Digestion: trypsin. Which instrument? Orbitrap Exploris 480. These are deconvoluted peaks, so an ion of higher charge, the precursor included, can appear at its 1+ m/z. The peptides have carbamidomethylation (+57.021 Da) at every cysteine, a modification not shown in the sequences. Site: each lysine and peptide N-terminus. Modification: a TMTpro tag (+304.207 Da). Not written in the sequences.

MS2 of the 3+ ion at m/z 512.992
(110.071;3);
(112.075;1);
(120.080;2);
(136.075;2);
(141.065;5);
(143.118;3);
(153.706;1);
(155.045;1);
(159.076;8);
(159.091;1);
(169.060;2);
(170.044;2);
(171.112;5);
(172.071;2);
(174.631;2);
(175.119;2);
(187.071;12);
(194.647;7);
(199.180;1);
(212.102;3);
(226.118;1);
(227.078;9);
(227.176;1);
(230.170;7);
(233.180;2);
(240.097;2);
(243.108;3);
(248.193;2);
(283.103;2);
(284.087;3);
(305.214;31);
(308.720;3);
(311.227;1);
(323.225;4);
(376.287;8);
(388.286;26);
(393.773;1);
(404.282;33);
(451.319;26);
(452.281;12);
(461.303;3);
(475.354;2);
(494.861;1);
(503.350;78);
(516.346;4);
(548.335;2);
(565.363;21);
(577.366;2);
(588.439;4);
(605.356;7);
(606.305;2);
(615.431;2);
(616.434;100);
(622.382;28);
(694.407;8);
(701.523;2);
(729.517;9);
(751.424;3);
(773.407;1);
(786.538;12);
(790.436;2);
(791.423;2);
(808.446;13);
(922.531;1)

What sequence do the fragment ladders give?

A precursor at m/z 512.992 with charge 3+ means a neutral mass of 1535.954 Da.

Take water plus a proton (19.018) as the start and read the y series from the C-terminus:
y1 451.319: +432.301 = K(+304.21)
y2 565.363: +114.044 = N
y3 622.382: +57.019 = G
y4 751.424: +129.042 = E
y5 808.446: +57.022 = G
What remains between the final y ion and the whole peptide (MH+)? 728.52 = an unread stretch

b ladder (N-terminus first), start = proton (1.007):
b1 404.282: +403.275 = V with the terminal +304.21
b2 503.350: +99.068 = V
b3 616.434: +113.084 = L/I
b4 729.517: +113.083 = L/I
b5 786.538: +57.021 = G

Matched peptide: VVLLGEGNK. Calculated mass: 1535.953 Da. The steps do not tell L from I, so the letters chosen there are not shown by the ladders.

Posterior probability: 99%
Peak assignments: 616.43 = b3, 503.35 = b2, 404.28 = b1, 305.21 = whole tag, 622.38 = y3, 451.32 = y1, 565.36 = y2, 808.45 = y5, 187.07 = internal GE, 786.54 = b5, 729.52 = b4, 376.29 = a1, 159.08 = internal GE-CO, 605.36 = y3-NH3, 171.11 = internal LG, 588.44 = a3, 751.42 = y4, 143.12 = internal LG-CO, 548.34 = y2-NH3, 475.35 = a2, 701.52 = a4, 791.42 = y5-NH3, 790.44 = y5-H2O, 172.07 = internal GN, 169.06 = internal GE-H2O, 199.18 = internal LL-CO, 227.18 = internal LL